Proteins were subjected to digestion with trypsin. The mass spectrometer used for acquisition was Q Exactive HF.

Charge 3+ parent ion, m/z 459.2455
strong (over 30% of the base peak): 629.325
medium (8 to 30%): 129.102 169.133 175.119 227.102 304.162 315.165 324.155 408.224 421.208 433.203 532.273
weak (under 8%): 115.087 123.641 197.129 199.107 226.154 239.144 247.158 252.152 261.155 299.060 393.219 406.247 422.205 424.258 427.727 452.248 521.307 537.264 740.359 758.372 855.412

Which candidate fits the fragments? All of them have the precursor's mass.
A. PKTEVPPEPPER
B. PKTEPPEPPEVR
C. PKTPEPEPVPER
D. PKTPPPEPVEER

Choice D, PKTPPPEPVEER. Match counts for b and y ions: 3 for A, 2 for B, 4 for C and 12 for D.

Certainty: 0.99
Peak labels: 175.12 -> y1, 304.16 -> y2, 433.20 -> y3, 532.27 -> y4, 629.33 -> y5, 315.17 -> y5++, 758.37 -> y6, 855.41 -> y7, 226.15 -> b2, 424.26 -> b4, 521.31 -> b5, 261.16 -> b5++, 740.36 -> y6-H2O, 406.25 -> b4-H2O, 252.15 -> b5-H2O++, 169.13 -> int PV-CO, 197.13 -> int PV, 199.11 -> int TP, 227.10 -> int PE, 324.16 -> int PPE, 421.21 -> int PPPE